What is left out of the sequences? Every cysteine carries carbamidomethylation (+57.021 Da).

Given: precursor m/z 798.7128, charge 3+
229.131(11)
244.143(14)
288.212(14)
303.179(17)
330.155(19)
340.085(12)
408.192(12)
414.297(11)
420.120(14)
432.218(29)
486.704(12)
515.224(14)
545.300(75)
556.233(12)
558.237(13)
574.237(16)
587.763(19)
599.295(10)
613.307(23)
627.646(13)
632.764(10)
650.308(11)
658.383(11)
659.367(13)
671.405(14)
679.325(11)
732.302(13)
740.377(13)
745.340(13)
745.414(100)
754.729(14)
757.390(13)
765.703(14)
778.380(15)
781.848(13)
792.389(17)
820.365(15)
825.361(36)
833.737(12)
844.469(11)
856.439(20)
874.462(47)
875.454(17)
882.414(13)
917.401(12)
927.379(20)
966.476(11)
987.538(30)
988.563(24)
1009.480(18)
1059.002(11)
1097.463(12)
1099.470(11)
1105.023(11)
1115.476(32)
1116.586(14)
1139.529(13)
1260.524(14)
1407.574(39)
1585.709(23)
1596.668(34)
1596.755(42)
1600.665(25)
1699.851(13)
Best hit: NAVENHFDTSYELESLLEQR
ID confidence: 99%
PTMs: none
Elemental formula: C103H156N28O38
Error: +1.3 ppm
Share of listed intensity explained: 42%
Bonds covered: 11 of 19
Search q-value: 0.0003
Species: Escherichia coli
Precursor neutral mass: 2393.117 Da
Stretches of unproven order: N1-A2, V3-D8, T9-S10, Q19-R20
Fragment annotation: [(745.414, "y6"), (545.300, "y4"), (874.462, "y7"), (1407.574, "b12"), (825.361, "b14²⁺"), (1115.476, "b10"), (987.538, "y8"), (432.218, "y3"), (927.379, "b8"), (856.439, "y7-H2O"), (303.179, "y2"), (1116.586, "y9"), (1260.524, "b11-H2O"), (558.237, "b10²⁺"), (1097.463, "b10-H2O"), (658.383, "y5"), (1105.023, "y18²⁺")]

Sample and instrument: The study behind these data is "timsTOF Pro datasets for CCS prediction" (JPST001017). Origin (species): Escherichia coli. Tryptic digest of E. coli proteins, SCX StageTip fractionation, LC-MS/MS on timsTOF Pro with trapped ion mobility. Recorded for this sample: run type: fraction series; extract: tryptic digest, SCX StageTip fractionation; fraction: SCX fraction 1. Digest: trypsin. Spectra from timsTOF Pro.